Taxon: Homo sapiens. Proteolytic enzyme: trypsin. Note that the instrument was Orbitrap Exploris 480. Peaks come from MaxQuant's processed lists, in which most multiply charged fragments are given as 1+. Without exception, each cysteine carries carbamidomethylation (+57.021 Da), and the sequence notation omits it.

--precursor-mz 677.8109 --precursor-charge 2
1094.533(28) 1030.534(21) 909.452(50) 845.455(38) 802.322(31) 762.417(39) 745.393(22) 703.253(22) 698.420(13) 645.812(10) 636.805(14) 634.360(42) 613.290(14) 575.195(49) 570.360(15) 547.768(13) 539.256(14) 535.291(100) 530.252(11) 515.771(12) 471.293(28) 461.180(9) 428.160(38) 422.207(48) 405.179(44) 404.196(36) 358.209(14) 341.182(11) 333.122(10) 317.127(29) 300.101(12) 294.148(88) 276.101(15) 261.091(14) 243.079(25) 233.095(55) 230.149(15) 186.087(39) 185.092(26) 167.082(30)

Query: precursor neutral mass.
1353.607 Da, from (m/z − 1.00728) × 2.

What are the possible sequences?
EMGQM(+15.99)QVLQM(+15.99)K (99%)

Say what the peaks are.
{"y4": 535.291, "y2": 294.148, "a2": 233.095, "y7": 909.452, "b5-H2O": 575.195, "y3": 422.207, "y3-NH3": 405.179, "y5": 634.360, "internal-GQ": 186.087, "y6": 762.417, "y7-CH4SO": 845.455, "b4-H2O": 428.160, "y3-H2O": 404.196, "b7-H2O": 802.322, "internal-MGQ": 317.127, "y9": 1094.533, "y4-CH4SO": 471.293, "b2-H2O": 243.079, "b6-H2O": 703.253, "y6-NH3": 745.393, "y9-CH4SO": 1030.534, "internal-QM(+15.99)": 276.101, "y5-CH4SO": 570.360, "y2-CH4SO": 230.149, "y10^2": 613.290, "y3-CH4SO": 358.209, "y9-NH3^2": 539.256, "b2": 261.091, "y9^2": 547.768, "y6-CH4SO": 698.420, "y9-CH4SO^2": 515.771, "b3-H2O": 300.101, "parent-CH4SO^2": 645.812, "internal-GQM(+15.99)": 333.122, "internal-GQM(+15.99)Q": 461.180}

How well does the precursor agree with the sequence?
The m/z should be 677.8118 in theory, so the error is -1.4 ppm.